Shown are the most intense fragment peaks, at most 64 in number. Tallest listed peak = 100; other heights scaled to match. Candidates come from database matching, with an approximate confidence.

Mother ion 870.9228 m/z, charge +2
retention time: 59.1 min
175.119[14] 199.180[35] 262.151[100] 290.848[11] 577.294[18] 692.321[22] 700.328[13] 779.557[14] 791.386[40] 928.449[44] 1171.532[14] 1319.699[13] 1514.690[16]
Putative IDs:
#1 LIDDLDQHVDVTDSR: 0.99
PTMs: none
Formula: C72H117N21O29
Theoretical neutral mass: 1739.8326 Da
Residues whose order the peaks leave open: L1-D3, D4-L5, D6-Q7, V11-D13
Peak identities: 175.119 is y1; 199.180 is a2; 262.151 is y2; 577.294 is y5; 692.321 is y6; 700.328 is y12^2; 791.386 is y7; 928.449 is y8; 1171.532 is y10

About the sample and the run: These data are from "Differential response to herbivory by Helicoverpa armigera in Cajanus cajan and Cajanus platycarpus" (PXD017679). The sample was obtained from Cajanus cajan. Sample details: material: leaf. The proteins underwent trypsin digestion. Mass spectrometer used: Q Exactive HF.